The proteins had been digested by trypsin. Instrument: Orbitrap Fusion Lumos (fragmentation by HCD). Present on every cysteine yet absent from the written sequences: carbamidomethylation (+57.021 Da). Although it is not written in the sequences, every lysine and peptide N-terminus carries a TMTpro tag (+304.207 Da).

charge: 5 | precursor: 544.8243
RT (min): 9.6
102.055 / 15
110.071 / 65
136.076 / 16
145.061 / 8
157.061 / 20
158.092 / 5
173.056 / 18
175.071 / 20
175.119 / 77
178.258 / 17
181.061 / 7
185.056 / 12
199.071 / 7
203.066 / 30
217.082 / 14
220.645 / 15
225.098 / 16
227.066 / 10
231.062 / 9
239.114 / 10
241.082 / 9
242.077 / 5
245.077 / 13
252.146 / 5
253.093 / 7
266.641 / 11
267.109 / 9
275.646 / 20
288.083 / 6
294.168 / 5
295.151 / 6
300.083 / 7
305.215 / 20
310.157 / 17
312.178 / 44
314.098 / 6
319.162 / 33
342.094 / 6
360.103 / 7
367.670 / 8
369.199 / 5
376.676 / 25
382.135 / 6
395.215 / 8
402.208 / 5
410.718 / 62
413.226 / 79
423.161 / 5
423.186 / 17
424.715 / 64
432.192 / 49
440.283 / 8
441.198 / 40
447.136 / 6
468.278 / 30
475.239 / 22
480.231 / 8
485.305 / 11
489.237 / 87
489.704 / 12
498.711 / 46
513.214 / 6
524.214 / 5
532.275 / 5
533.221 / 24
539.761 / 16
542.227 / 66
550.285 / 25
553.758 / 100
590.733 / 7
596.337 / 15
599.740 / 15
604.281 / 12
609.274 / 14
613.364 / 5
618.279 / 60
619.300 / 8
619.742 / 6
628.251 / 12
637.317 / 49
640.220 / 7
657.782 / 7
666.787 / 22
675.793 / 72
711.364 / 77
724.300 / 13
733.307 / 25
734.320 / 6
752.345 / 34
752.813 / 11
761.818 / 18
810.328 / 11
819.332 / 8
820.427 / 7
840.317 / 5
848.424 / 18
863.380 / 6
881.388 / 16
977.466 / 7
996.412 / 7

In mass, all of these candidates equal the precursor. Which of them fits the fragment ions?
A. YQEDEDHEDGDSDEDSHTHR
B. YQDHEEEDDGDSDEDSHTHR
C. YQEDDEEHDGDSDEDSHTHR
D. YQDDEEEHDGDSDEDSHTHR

Answer: B
Matched b and y fragment ions: 22 for A, 29 for B, 22 for C and 23 for D.

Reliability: 0.99
Labelled peaks: y1 at 175.119; y2 at 312.178; y3 at 413.226; y4 at 550.285; y4++ at 275.646; y5 at 637.317; y5++ at 319.162; y6 at 752.345; y6++ at 376.676; y7 at 881.388; y7++ at 441.198; y8 at 996.412; y8++ at 498.711; y9++ at 542.227; y10++ at 599.740; y11++ at 628.251; b1 at 468.278; b2 at 596.337; b3 at 711.364; b4 at 848.424; b4++ at 424.715; b5 at 977.466; b5++ at 489.237; b6++ at 553.758; b7++ at 618.279; b8++ at 675.793; b9++ at 733.307; b10++ at 761.818; b11++ at 819.332; y1-NH3 at 158.092; y2-H2O at 294.168; y2-NH3 at 295.151; y3-H2O at 395.215; y4-H2O at 532.275; y4-H2O++ at 266.641; y5-H2O++ at 310.157; y6-H2O++ at 367.670; y7-H2O at 863.380; y7-H2O++ at 432.192; y8-H2O++ at 489.704; y9-H2O++ at 533.221; y10-H2O++ at 590.733; y11-NH3++ at 619.742; b5-H2O++ at 480.231; b7-H2O++ at 609.274; b8-H2O++ at 666.787; b9-H2O++ at 724.300; b10-H2O++ at 752.813; b11-H2O++ at 810.328; a1 at 440.283; a4 at 820.427; int. DG-CO at 145.061; int. DG at 173.056; int. DS-CO at 175.071; int. DS-H2O at 185.056; int. DS at 203.066; int. ED-CO at 217.082; int. SH at 225.098; int. ED-H2O at 227.066; int. DD at 231.062; int. HT at 239.114; int. ED at 245.077; int. DH at 253.093; int. HE at 267.109; int. DDG at 288.083; int. EDD-H2O at 342.094; int. EDD at 360.103; int. DHE at 382.135; int. DSDE at 447.136; E immonium at 102.055; H immonium at 110.071; Y immonium at 136.076; tag ion at 305.215